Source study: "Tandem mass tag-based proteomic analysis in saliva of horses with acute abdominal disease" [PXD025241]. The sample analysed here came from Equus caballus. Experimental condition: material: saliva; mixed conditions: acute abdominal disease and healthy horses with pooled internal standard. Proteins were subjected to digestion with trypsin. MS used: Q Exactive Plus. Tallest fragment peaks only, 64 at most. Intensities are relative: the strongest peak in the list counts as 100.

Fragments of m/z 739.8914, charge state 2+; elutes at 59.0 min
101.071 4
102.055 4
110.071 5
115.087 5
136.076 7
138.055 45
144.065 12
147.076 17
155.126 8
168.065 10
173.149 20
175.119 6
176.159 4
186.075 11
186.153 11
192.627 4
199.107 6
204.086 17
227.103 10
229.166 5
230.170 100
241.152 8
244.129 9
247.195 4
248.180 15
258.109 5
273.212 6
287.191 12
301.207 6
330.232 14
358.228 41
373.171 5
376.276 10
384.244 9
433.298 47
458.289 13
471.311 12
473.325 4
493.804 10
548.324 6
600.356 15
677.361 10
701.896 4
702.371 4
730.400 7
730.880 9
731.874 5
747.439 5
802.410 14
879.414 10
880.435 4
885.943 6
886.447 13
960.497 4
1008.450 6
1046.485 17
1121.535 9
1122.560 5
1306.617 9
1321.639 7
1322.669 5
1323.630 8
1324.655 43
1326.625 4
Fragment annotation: y1 (376.28), y2 (433.30), y3 (548.32), y4 (677.36), y6 (879.41), y7 (1008.45), y8 (1121.54), b1 (358.23), b2 (471.31), b3 (600.36), b5 (802.41), b7 (1046.49), a1 (330.23), p-H2O++ (730.88), imm. Q (101.07), imm. E (102.06), tag ion (230.17)
Sequence: (+229.16)-QLESDEDGK(+229.16)
Certainty: 0.99
Formula: C56[13C]8H105N13[15N]2O24
Calculated mass: 1477.7666 Da
Precursor error: +1.1 ppm
Share of listed intensity explained: 43%
Bonds covered: 7 of 8
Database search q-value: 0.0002
Termini: one end was not made by the enzyme
Residues whose order the peaks leave open: S4-D5